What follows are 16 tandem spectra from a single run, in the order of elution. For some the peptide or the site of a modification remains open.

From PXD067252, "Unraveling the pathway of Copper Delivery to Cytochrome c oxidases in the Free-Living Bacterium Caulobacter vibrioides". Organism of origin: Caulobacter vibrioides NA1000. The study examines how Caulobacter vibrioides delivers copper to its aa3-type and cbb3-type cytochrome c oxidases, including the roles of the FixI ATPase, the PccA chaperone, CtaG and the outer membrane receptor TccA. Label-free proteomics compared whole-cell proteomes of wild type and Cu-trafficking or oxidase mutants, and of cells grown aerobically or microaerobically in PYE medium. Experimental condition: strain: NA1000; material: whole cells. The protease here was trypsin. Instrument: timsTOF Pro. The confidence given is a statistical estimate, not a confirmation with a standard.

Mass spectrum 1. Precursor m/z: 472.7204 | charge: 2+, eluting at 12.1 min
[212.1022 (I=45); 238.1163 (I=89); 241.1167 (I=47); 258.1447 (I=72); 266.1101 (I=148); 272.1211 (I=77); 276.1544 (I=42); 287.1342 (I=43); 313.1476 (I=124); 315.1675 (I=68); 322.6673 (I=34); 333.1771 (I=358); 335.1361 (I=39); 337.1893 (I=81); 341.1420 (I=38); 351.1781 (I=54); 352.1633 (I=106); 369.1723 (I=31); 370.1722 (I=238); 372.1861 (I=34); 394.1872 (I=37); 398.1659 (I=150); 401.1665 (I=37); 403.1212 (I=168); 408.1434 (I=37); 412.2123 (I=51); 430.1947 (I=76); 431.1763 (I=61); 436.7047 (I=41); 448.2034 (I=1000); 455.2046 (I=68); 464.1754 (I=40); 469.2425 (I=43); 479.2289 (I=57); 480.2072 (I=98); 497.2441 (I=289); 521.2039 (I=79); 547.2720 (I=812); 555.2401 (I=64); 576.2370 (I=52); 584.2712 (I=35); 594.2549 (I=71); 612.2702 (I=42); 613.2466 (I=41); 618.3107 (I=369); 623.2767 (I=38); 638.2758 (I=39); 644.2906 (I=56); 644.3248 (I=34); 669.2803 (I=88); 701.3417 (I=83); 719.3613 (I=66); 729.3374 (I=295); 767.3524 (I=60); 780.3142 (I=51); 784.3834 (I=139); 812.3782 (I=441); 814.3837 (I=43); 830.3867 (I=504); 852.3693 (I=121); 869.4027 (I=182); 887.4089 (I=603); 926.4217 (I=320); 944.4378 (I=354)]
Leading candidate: GGET(-18.01)AVDGEK, 45%; alternatively GGE(-18.01)TAVDGEK, 40%
Taxon: Caulobacter vibrioides
Assignments for the first candidate: 276.1544 [y2], 333.1771 [y3], 448.2034 [y4], 547.2720 [y5], 618.3107 [y6], 701.3417 [y7], 351.1781 [y7++], 830.3867 [y8], 887.4089 [y9], 398.1659 [b5], 612.2702 [b7], 669.2803 [b8], 258.1447 [y2-H2O], 315.1675 [y3-H2O], 430.1947 [y4-H2O], 431.1763 [y4-NH3], 812.3782 [y8-H2O], 869.4027 [y9-H2O], 479.2289 [b6-H2O], 594.2549 [b7-H2O], 780.3142 [b9-H2O], 370.1722 [a5], 584.2712 [a7], 401.1665 [int VDGE]

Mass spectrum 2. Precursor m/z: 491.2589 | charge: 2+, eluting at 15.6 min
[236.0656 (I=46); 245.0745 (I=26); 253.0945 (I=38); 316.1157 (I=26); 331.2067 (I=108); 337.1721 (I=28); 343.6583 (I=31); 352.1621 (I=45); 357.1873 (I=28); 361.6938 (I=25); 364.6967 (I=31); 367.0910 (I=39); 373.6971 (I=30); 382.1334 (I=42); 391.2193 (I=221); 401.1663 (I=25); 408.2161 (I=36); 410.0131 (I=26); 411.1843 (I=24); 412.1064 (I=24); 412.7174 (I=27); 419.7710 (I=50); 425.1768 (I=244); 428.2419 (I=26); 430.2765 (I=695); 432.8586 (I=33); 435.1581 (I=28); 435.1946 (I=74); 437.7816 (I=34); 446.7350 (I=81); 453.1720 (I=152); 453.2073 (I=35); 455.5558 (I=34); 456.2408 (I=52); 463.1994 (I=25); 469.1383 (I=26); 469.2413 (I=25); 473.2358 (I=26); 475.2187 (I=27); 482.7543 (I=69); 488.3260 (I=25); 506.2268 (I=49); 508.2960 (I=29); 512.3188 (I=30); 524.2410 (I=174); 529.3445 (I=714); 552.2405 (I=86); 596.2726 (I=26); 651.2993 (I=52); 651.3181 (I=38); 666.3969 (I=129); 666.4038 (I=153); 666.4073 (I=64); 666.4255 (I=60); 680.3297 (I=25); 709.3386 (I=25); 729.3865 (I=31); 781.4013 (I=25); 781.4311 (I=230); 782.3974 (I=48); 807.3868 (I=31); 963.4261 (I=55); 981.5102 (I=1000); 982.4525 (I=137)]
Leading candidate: AEDHVVGVR, 99%
Taxon: Caulobacter vibrioides
Termini: one end was not made by the enzyme
Assignments: 331.2067 [y3], 430.2765 [y4], 529.3445 [y5], 666.4038 [y6], 781.4311 [y7], 391.2193 [y7++], 316.1157 [b3], 453.1720 [b4], 552.2405 [b5], 512.3188 [y5-NH3], 446.7350 [y8-H2O++], 435.1581 [b4-H2O], 425.1768 [a4], 981.5102 [precursor], 245.0745 [int ED], 253.0945 [int DH], 352.1621 [int DHV], 382.1334 [int EDH]

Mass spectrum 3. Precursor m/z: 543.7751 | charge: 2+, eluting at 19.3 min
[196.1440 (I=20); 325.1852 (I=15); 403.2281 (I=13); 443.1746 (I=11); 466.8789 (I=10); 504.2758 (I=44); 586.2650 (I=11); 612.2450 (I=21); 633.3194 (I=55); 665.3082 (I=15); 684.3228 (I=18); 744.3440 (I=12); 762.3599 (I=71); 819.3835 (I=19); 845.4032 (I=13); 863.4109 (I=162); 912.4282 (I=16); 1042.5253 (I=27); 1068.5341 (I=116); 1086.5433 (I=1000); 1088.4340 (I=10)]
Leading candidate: unknown

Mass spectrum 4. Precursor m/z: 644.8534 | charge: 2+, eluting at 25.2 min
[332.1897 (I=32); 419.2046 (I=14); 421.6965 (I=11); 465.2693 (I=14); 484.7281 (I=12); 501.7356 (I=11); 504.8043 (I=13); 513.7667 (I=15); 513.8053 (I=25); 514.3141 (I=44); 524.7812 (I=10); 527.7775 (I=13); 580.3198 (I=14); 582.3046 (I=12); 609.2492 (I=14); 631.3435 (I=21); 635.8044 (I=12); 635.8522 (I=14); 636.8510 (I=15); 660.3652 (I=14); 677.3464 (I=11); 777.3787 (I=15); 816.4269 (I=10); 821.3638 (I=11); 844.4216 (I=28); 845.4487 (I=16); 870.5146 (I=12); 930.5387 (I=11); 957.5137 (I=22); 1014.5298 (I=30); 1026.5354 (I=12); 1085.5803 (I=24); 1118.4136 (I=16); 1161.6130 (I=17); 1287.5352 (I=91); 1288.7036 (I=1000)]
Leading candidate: FDRPITGGLGAGK, 90%
Taxon: Caulobacter vibrioides
Termini: one end was not made by the enzyme
Assignments: 332.1897 [y4], 660.3652 [y8], 870.5146 [y10], 513.8053 [y11++], 419.2046 [b3], 844.4216 [b8], 957.5137 [b9], 1014.5298 [b10], 1085.5803 [b11], 504.8043 [y11-H2O++], 635.8522 [precursor-H2O++], 1288.7036 [precursor]

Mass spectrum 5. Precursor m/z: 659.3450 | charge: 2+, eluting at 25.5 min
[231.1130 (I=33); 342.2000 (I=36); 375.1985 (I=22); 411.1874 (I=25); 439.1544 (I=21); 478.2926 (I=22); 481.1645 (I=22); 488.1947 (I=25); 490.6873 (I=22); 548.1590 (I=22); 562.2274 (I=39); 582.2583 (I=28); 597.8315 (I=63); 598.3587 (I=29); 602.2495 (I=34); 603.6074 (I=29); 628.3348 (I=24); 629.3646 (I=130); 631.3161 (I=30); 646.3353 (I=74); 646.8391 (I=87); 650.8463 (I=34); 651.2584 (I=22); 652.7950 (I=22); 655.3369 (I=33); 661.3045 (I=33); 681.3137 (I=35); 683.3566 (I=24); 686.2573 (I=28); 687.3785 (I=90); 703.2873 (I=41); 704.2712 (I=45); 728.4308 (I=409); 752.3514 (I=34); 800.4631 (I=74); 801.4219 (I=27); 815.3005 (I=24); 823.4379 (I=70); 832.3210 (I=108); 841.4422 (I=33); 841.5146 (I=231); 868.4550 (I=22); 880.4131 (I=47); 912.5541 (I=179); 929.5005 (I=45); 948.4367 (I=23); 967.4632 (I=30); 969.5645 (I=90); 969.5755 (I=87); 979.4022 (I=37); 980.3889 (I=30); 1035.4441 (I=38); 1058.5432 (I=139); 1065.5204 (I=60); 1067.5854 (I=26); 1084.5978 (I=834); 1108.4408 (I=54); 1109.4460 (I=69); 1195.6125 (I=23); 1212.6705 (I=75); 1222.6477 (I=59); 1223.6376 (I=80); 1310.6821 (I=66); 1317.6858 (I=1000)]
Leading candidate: KMEELGIGRPST, 80%
Assignments: 687.3785 [y7], 800.4631 [y8], 929.5005 [y9], 1058.5432 [y10], 631.3161 [b5], 801.4219 [b7], 1317.6858 [precursor]

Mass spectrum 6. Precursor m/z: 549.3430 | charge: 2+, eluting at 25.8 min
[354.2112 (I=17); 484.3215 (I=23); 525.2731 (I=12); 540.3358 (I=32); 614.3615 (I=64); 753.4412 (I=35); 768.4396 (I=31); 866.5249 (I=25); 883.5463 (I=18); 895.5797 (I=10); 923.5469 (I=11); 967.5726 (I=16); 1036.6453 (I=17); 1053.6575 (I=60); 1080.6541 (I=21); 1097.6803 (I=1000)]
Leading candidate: ITIRPIAGTR, 60%
Assignments: 614.3615 [y6], 883.5463 [y8], 484.3215 [b4], 753.4412 [y7-NH3], 866.5249 [y8-NH3], 967.5726 [y9-NH3], 540.3358 [precursor-H2O++], 1097.6803 [precursor]

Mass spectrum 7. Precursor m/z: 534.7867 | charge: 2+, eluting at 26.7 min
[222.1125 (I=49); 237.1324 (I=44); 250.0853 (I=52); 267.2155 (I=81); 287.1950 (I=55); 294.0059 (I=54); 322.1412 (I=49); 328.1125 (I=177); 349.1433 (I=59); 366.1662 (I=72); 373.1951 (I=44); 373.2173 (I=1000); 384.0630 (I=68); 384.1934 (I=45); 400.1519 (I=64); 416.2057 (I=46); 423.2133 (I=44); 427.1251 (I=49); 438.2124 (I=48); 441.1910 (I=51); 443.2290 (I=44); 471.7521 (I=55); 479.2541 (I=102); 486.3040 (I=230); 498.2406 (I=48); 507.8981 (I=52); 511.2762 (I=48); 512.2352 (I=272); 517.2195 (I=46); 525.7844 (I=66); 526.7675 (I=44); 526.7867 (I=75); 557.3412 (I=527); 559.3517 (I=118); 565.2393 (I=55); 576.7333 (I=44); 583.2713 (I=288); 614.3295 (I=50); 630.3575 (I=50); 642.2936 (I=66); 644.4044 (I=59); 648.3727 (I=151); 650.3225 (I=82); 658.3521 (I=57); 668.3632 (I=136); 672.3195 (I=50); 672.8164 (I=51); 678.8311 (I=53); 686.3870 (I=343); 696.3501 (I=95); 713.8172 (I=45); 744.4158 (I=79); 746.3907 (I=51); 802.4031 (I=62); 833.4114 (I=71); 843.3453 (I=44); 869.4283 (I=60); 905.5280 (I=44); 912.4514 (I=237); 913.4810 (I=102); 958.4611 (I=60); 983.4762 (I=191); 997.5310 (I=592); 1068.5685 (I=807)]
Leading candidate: ALT(-18.01)DEAIPTR, 60%; alternatively ALTD(-18.01)EAIPTR, 25%
Taxon: Caulobacter vibrioides
Assignments for the first candidate: 373.2173 [y3], 486.3040 [y4], 557.3412 [y5], 686.3870 [y6], 997.5310 [y9], 512.2352 [b5], 583.2713 [b6], 696.3501 [b7], 668.3632 [a7], 525.7844 [precursor-H2O++], 1068.5685 [precursor], 328.1125 [int T(-18.01)DE]

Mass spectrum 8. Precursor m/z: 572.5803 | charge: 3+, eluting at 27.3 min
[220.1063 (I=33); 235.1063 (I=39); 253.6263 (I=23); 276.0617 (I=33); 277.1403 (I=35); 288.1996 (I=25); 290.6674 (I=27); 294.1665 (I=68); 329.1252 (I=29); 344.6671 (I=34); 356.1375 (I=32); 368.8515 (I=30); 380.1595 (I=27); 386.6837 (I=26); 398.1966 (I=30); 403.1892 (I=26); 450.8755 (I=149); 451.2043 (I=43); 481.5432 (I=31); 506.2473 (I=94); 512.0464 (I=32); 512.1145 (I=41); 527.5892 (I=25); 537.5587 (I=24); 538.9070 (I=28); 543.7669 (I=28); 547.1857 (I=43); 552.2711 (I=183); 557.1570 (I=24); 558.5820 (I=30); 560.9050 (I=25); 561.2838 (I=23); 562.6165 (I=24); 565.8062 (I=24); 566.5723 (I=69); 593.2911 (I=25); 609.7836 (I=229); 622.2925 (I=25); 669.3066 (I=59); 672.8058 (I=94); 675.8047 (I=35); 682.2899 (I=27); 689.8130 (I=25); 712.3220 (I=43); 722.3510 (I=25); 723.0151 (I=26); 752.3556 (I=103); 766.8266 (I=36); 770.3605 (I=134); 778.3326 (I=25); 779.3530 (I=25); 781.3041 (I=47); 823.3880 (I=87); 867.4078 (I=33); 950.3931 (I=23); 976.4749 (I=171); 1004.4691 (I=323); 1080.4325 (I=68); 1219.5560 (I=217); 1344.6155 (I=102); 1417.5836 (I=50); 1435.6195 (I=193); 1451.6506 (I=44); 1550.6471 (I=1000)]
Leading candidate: HRPDYTPHVDC(+57.02)GDF, 99%
Taxon: Caulobacter vibrioides
Termini: one end was not made by the enzyme
Assignments: 294.1665 [b2], 506.2473 [b4], 253.6263 [b4++], 669.3066 [b5], 770.3605 [b6], 867.4078 [b7], 1004.4691 [b8], 552.2711 [b9++], 609.7836 [b10++], 1435.6195 [b12], 1550.6471 [b13], 277.1403 [b2-NH3], 752.3556 [b6-H2O], 543.7669 [b9-NH3++], 1417.5836 [b12-H2O], 766.8266 [b13-H2O++], 976.4749 [a8], 566.5723 [precursor-H2O+++]

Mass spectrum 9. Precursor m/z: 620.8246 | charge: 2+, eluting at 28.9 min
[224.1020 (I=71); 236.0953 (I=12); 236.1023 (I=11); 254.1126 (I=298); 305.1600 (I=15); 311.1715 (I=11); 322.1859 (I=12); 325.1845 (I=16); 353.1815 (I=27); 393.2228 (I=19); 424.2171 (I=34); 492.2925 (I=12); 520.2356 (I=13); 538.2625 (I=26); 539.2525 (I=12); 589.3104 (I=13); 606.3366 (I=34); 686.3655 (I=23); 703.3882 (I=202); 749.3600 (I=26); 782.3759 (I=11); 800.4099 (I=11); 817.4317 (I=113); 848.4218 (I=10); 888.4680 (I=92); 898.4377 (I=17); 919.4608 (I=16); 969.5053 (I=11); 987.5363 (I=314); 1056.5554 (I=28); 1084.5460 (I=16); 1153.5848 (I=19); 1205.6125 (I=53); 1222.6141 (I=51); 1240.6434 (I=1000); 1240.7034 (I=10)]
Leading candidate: SPS(-18.01)VANPNVAFR, 65%; alternatively S(-18.01)PSVANPNVAFR, 20%
Taxon: Caulobacter vibrioides
Assignments for the first candidate: 322.1859 [y2], 393.2228 [y3], 492.2925 [y4], 606.3366 [y5], 703.3882 [y6], 817.4317 [y7], 888.4680 [y8], 987.5363 [y9], 1056.5554 [y10], 254.1126 [b3], 353.1815 [b4], 424.2171 [b5], 538.2625 [b6], 749.3600 [b8], 848.4218 [b9], 919.4608 [b10], 305.1600 [y2-NH3], 589.3104 [y5-NH3], 686.3655 [y6-NH3], 800.4099 [y7-NH3], 236.1023 [b3-H2O], 325.1845 [a4], 1240.6434 [precursor], 311.1715 [int PNV]

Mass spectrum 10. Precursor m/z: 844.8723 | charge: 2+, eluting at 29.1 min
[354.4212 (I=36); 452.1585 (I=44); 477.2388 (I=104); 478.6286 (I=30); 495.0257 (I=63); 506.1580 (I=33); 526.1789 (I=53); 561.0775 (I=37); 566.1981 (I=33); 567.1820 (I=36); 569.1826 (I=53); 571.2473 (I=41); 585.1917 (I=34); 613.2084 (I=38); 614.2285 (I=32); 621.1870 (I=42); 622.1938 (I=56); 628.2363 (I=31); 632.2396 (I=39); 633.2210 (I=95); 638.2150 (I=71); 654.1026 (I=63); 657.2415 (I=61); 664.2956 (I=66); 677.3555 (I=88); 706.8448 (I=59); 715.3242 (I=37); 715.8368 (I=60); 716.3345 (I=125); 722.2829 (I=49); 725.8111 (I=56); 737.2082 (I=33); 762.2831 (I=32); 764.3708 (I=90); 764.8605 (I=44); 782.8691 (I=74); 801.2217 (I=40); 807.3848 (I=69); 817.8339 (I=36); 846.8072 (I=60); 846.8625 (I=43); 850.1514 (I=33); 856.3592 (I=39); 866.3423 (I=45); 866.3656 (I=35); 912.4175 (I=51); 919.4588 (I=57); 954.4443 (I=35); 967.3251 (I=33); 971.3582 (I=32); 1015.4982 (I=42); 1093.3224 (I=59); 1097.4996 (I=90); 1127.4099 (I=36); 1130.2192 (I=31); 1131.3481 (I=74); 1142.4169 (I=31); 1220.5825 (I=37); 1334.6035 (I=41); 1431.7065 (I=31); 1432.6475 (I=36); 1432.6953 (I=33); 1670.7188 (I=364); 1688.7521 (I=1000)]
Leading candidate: C(+57.02)PPN(+0.98)DANIESLSGGEK, 50%; alternatively C(+57.02)PPNDAN(+0.98)IESLSGGEK, 30%
Taxon: Caulobacter vibrioides
Assignments for the first candidate: 477.2388 [y5], 677.3555 [y7], 919.4588 [y9], 1334.6035 [y13], 716.3345 [y14++], 764.8605 [y15++], 585.1917 [b5], 1015.4982 [y10-H2O], 452.1585 [b4-H2O], 567.1820 [b5-H2O], 638.2150 [b6-H2O], 866.3423 [b8-NH3], 1688.7521 [precursor]

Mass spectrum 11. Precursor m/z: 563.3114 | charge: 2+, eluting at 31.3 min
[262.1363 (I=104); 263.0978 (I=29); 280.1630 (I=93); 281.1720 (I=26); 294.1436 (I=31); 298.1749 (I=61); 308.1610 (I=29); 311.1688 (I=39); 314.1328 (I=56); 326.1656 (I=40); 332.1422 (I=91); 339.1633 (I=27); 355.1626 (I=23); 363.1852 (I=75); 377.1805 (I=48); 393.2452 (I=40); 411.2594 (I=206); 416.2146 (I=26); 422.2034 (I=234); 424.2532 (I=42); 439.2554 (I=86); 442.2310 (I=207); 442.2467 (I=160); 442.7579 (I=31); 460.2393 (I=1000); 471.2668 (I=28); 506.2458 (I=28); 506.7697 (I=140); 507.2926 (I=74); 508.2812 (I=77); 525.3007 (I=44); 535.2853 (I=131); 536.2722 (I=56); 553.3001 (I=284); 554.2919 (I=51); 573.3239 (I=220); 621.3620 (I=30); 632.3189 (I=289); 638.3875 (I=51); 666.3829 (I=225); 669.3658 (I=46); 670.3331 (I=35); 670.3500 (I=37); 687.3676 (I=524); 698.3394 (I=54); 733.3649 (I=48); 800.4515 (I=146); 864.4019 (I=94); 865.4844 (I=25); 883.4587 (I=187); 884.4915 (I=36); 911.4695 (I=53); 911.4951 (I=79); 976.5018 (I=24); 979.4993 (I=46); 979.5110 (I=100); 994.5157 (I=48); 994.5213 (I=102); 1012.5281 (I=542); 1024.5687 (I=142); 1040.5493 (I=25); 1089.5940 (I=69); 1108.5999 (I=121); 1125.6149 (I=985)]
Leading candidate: IET(-18.01)INIPTDK, 90%
Taxon: Caulobacter vibrioides
Assignments: 262.1363 [y2], 363.1852 [y3], 460.2393 [y4], 573.3239 [y5], 687.3676 [y6], 800.4515 [y7], 442.2467 [y8++], 1012.5281 [y9], 506.7697 [y9++], 439.2554 [b4], 553.3001 [b5], 666.3829 [b6], 979.5110 [b9], 442.2310 [y4-H2O], 670.3331 [y6-NH3], 865.4844 [y8-H2O], 994.5213 [y9-H2O], 308.1610 [b3-H2O], 535.2853 [b5-H2O], 536.2722 [b5-NH3], 298.1749 [a3], 411.2594 [a4], 525.3007 [a5], 638.3875 [a6], 1125.6149 [precursor], 311.1688 [int T(-18.01)IN], 314.1328 [int PTD], 424.2532 [int T(-18.01)INI]

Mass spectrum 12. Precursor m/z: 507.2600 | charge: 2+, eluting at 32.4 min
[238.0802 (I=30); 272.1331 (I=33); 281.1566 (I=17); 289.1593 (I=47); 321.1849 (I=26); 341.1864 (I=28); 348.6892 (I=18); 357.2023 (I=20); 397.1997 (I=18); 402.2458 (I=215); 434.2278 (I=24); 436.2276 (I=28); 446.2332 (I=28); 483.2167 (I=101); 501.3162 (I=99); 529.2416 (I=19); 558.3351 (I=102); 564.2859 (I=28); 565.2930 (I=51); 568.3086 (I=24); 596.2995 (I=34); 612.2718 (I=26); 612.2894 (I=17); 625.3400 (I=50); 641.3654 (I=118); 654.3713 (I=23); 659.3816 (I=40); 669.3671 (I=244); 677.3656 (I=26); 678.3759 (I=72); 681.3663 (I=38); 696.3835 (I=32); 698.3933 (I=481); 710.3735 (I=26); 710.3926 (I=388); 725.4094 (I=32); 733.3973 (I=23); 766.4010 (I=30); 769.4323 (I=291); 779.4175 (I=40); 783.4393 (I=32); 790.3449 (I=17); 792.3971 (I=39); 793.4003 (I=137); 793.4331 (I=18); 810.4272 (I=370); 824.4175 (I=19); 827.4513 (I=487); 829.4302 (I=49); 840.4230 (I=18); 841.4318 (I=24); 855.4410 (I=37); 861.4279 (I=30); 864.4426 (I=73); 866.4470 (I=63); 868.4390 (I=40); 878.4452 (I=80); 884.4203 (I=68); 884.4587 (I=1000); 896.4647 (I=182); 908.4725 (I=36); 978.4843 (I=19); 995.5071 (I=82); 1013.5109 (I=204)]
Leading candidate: DAWT(-18.01)GVINR, 85%
Taxon: Caulobacter vibrioides
Assignments: 289.1593 [y2], 402.2458 [y3], 501.3162 [y4], 558.3351 [y5], 641.3654 [y6], 321.1849 [y6++], 827.4513 [y7], 612.2718 [b6], 272.1331 [y2-NH3], 810.4272 [y7-NH3], 1013.5109 [precursor]

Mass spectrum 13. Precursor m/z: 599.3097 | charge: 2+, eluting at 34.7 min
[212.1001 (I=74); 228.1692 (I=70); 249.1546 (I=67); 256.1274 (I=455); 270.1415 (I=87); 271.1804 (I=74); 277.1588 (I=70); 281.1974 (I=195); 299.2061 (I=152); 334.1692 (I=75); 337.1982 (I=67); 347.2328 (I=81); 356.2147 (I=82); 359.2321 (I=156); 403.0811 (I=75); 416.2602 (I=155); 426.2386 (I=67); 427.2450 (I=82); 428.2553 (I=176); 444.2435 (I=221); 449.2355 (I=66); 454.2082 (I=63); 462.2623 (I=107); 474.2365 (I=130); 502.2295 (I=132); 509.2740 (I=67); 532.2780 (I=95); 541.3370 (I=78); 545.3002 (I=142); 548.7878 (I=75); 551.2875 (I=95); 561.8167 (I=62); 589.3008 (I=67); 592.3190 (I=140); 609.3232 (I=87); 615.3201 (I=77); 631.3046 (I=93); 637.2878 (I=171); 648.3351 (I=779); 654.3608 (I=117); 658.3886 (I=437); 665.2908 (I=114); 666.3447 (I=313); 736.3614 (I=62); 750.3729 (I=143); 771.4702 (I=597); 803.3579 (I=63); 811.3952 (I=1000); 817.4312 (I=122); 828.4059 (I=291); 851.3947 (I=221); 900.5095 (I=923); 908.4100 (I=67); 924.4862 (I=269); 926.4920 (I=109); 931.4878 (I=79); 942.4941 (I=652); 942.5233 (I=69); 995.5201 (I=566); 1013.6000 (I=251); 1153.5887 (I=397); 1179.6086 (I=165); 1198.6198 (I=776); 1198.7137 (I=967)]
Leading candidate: TTALYGFD(-18.01)TVK, 55%; alternatively TTALYGFDT(-18.01)VK, 10%
Assignments for the first candidate: 347.2328 [y3], 444.2435 [y4], 648.3351 [y6], 811.3952 [y7], 924.4862 [y8], 995.5201 [y9], 548.7878 [y10++], 851.3947 [b8], 228.1692 [y2-H2O], 426.2386 [y4-H2O], 631.3046 [y6-NH3], 256.1274 [b3-H2O], 532.2780 [b5-H2O], 589.3008 [b6-H2O], 736.3614 [b7-H2O]

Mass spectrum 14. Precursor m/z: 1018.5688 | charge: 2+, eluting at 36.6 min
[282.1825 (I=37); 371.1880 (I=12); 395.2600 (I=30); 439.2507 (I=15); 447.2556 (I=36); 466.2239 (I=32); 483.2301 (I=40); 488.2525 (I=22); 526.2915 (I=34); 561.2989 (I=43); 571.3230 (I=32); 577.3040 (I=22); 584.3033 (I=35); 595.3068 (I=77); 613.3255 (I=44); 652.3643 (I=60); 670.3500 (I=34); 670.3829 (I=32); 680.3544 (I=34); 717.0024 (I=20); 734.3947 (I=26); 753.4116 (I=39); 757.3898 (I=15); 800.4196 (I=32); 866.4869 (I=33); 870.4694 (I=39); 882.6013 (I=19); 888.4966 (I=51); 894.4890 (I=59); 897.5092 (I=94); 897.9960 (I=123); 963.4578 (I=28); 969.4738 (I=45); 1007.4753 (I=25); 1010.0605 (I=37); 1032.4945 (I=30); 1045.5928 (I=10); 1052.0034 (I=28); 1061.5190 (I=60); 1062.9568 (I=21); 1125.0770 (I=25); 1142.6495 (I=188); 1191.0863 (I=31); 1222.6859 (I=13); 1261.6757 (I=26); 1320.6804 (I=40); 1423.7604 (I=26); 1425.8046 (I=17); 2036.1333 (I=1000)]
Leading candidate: LEPVSSPAIPN(+0.98)GTLVIKDGK, 70%
Assignments: 447.2556 [y4], 1045.5928 [y10], 1142.6495 [y11], 897.5092 [y18++], 439.2507 [b4], 526.2915 [b5], 613.3255 [b6], 894.4890 [b9], 888.4966 [y18-H2O++], 595.3068 [b6-H2O], 1010.0605 [precursor-NH3++], 2036.1333 [precursor], 282.1825 [int PAI]

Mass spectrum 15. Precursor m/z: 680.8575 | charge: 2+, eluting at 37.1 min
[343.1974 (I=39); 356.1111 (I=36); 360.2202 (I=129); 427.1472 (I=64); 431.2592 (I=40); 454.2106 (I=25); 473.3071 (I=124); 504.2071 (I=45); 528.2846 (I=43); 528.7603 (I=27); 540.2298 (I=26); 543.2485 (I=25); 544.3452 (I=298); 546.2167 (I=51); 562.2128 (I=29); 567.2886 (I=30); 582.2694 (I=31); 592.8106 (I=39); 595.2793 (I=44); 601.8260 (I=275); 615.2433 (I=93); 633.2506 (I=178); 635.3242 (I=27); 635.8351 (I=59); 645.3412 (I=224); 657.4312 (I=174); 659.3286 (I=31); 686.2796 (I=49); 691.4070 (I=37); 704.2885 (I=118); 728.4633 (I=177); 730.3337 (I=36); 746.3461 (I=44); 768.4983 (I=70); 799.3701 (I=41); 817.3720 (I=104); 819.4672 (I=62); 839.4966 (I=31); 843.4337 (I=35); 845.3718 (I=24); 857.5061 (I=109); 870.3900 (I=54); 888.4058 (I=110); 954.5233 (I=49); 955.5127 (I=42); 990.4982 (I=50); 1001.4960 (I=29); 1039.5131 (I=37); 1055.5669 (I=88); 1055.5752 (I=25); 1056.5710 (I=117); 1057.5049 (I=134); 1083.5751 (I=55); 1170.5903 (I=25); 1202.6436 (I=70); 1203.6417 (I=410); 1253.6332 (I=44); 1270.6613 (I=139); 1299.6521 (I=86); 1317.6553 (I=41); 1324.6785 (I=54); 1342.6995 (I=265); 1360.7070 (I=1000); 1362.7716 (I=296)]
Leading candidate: ASFTD(-18.01)EALAINVK, 60%; alternatively ASFT(-18.01)DEALAINVK, 25%
Taxon: Caulobacter vibrioides
Assignments for the first candidate: 360.2202 [y3], 473.3071 [y4], 544.3452 [y5], 657.4312 [y6], 728.4633 [y7], 857.5061 [y8], 954.5233 [y9], 1055.5752 [y10], 528.2846 [y10++], 1202.6436 [y11], 601.8260 [y11++], 645.3412 [y12++], 504.2071 [b5], 633.2506 [b6], 704.2885 [b7], 817.3720 [b8], 888.4058 [b9], 1001.4960 [b10], 343.1974 [y3-NH3], 839.4966 [y8-H2O], 592.8106 [y11-H2O++], 615.2433 [b6-H2O], 686.2796 [b7-H2O], 799.3701 [b8-H2O], 870.3900 [b9-H2O], 1360.7070 [precursor]

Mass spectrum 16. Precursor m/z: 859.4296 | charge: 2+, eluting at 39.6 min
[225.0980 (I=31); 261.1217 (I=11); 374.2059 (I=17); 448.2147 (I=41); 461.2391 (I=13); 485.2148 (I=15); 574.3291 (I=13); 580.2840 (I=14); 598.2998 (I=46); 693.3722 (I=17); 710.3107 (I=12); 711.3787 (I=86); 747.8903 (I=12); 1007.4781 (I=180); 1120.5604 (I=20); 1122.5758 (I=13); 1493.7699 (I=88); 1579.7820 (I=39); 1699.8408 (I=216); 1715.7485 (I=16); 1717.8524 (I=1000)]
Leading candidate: HSPYLLPTVFDASDR, 90%
Taxon: Caulobacter vibrioides
Termini: one end was not made by the enzyme
Assignments: 448.2147 [y4], 710.3107 [y6], 1007.4781 [y9], 1120.5604 [y10], 1493.7699 [y13], 225.0980 [b2], 485.2148 [b4], 598.2998 [b5], 711.3787 [b6], 580.2840 [b5-H2O], 693.3722 [b6-H2O], 1717.8524 [precursor], 374.2059 [int PYL], 461.2391 [int SPYL]